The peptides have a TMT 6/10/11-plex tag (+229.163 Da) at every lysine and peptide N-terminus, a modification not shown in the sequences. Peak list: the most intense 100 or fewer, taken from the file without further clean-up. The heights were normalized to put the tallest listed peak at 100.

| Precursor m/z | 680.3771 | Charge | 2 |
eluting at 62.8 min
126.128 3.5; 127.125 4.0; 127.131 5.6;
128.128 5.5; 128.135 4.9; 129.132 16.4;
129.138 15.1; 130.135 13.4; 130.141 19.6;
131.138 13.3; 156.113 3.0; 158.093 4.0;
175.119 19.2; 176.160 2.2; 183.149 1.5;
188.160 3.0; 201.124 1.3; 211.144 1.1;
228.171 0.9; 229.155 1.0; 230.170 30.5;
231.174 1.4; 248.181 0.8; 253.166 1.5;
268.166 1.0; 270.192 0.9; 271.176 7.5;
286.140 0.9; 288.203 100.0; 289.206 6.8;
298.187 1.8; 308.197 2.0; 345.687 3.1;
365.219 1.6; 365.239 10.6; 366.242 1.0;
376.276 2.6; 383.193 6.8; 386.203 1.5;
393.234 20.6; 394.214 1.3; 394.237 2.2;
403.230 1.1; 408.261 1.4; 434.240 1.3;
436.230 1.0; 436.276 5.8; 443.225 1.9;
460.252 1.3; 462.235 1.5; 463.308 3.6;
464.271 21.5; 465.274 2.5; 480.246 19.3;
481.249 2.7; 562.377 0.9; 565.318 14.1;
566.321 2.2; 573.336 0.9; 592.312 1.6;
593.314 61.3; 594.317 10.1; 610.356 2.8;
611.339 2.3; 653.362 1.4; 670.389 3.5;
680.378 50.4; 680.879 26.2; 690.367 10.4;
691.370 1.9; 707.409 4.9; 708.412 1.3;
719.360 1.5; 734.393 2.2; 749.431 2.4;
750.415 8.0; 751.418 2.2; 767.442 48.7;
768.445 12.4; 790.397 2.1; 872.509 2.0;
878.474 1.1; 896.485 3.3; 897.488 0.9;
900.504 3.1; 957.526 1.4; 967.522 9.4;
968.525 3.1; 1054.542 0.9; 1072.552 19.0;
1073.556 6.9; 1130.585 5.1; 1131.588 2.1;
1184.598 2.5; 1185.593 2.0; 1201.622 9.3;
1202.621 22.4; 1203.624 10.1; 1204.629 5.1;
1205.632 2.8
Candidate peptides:
- YAEPPIGDLR (confidence 0.55)
- YAEPPLGDLR (confidence 0.40)
Mass alone cannot separate the I and L versions.
Observed mass: 1358.740 Da
Fragment annotation, taking the likeliest candidate: [(126.13, "reporter"), (127.13, "reporter"), (127.13, "reporter"), (128.13, "reporter"), (128.14, "reporter"), (129.13, "reporter"), (129.14, "reporter"), (130.14, "reporter"), (130.14, "reporter"), (131.14, "reporter"), (158.09, "y1-NH3"), (175.12, "y1"), (183.15, "internal-PI-CO"), (211.14, "internal-PI"), (230.17, "intact tag"), (231.17, "intact tag 13C"), (268.17, "internal-PIG"), (270.19, "y2-H2O"), (271.18, "y2-NH3"), (286.14, "internal-IGD"), (288.20, "y2"), (289.21, "y2 13C"), (308.20, "internal-PPI"), (365.22, "internal-PPIG"), (365.24, "a1"), (366.24, "a1 13C"), (383.19, "internal-PIGD"), (386.20, "y3-NH3"), (393.23, "b1"), (394.24, "b1 13C"), (403.23, "y3"), (436.28, "a2"), (443.23, "y4-NH3"), (460.25, "y4"), (464.27, "b2"), (465.27, "b2 13C"), (480.25, "internal-PPIGD"), (481.25, "internal-PPIGD 13C"), (565.32, "a3"), (566.32, "a3 13C"), (573.34, "y5"), (593.31, "b3"), (594.32, "b3 13C"), (653.36, "y6-NH3"), (670.39, "y6"), (680.38, "prec(2+)"), (680.88, "prec(2+) 13C"), (690.37, "b4"), (691.37, "b4 13C"), (749.43, "y7-H2O"), (750.42, "y7-NH3"), (751.42, "y7-NH3 13C"), (767.44, "y7"), (768.45, "y7 13C"), (872.51, "a6"), (878.47, "y8-H2O"), (896.49, "y8"), (897.49, "y8 13C"), (900.50, "b6"), (957.53, "b7"), (967.52, "y9"), (968.53, "y9 13C"), (1054.54, "b8-H2O"), (1072.55, "b8"), (1073.56, "b8 13C")]

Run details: This sample is of Drosophila melanogaster origin. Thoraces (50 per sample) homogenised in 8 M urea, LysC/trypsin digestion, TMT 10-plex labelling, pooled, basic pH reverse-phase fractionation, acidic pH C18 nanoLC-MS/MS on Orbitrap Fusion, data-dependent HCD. Experimental condition: run type: fraction series; strain: w1118; material: thorax (skeletal muscle), male; mixed conditions: age 1 week and 8 weeks; fraction: 12. The peptides come from proteins digested with trypsin. Measured on Orbitrap Fusion (HCD).